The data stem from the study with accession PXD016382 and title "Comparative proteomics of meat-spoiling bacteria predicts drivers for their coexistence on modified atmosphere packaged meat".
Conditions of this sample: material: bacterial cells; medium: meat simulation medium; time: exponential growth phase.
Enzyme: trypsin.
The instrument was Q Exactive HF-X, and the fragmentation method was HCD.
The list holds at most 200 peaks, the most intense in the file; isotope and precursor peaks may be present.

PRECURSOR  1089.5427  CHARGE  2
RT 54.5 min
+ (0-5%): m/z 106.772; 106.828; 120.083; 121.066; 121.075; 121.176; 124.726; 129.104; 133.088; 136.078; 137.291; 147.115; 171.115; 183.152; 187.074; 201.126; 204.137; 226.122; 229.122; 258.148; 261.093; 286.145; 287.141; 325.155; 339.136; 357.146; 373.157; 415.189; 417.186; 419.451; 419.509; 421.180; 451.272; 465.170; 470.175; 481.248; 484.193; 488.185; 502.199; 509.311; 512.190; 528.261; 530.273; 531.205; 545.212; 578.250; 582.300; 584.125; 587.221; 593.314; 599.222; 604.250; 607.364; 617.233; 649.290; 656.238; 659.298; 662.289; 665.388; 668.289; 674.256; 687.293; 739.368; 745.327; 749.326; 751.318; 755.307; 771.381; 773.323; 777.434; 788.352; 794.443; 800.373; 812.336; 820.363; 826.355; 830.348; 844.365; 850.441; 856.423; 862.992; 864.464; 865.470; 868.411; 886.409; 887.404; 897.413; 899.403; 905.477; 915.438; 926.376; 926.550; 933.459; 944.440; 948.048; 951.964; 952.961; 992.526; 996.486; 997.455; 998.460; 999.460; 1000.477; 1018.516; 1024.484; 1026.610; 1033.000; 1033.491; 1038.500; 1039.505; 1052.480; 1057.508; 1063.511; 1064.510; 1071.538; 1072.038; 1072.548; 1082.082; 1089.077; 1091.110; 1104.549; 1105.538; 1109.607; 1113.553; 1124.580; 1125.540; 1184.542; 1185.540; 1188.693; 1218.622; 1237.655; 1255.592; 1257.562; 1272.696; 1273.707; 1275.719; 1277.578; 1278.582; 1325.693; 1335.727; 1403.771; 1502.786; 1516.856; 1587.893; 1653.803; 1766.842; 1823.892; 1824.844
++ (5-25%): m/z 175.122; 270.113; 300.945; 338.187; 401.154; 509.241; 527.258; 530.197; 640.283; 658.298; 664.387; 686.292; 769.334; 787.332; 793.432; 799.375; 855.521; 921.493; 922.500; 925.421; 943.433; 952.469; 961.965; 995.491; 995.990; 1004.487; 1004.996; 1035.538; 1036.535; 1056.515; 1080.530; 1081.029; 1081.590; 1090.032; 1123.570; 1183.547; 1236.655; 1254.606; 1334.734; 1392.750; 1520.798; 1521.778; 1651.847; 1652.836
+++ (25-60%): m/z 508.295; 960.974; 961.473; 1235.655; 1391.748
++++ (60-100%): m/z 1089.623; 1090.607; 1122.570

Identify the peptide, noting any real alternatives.
IGSPGDMEGVISNGAEGVGLYR, 99%

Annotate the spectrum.
y1	175.122
y2	338.187
y3	451.272
y4	508.295
y5	607.364
y6	664.387
y7	793.432
y8	864.464
y9	921.493
y10	1035.538
y11	1122.570
y12	1235.655
y13	1334.734
y14	1391.748
y15	1520.798
y16	1651.847
y18	1823.892
y19^2	960.974
y20^2	1004.487
y21^2	1033.000
b2	171.115
b3	258.148
b6	527.258
b7	658.298
b9	844.365
b10	943.433
b11	1056.515
y10-NH3	1018.516
y11-H2O	1104.549
y11-NH3	1105.538
y12-NH3	1218.622
y15-H2O	1502.786
y19-H2O^2	951.964
y19-NH3^2	952.469
y20-H2O^2	995.491
y21-NH3^2	1024.484
b6-H2O	509.241
b7-H2O	640.283
b8-H2O	769.334
b9-H2O	826.355
b10-H2O	925.421
b11-H2O	1038.500
b12-H2O	1125.540
a10	915.438
parent-H2O^2	1080.530
int. EG	187.074
int. IS	201.126
int. ME	261.093
int. PGD	270.113
int. EGV	286.145
int. SPGD	357.146
int. PGDM	401.154
int. MEGV	417.186
int. PGDME	530.197
int. PGDMEG	587.221
imm Y	136.078
b6 isotope	528.261
int. PGDME isotope	531.205
b7 isotope	659.298
y6 isotope	665.388
y8 isotope	865.470
y9 isotope	922.500
b10 isotope	944.440
y19^2 isotope	961.473
y20-H2O^2 isotope	995.990
y20-H2O^2 2nd isotope	996.486
y20^2 isotope	1004.996
y10 isotope	1036.535
b11-H2O isotope	1039.505
parent-H2O^2 isotope	1081.029
y11 isotope	1123.570
y11 2nd isotope	1124.580
y12 isotope	1236.655
y12 2nd isotope	1237.655
y13 isotope	1335.727
y14 isotope	1392.750
y16 isotope	1652.836

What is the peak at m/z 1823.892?
At m/z 1823.892 the ion is y18, which denotes the last 18 residues (GDMEGVISNGAEGVGLYR), charge 1+.

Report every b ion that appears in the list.
b2, b3, b6, b7, b9, b10 and b11.

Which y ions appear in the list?
y1, y2, y3, y4, y5, y6, y7, y8, y9, y10, y11, y12, y13, y14, y15, y16, y18, y19, y20 and y21.

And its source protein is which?
Phosphoenolpyruvate-protein phosphotransferase (ptsI, A0A2X0QXN3, Brochothrix thermosphacta), residues 276 to 297; it is shared, with other genes numbering 1.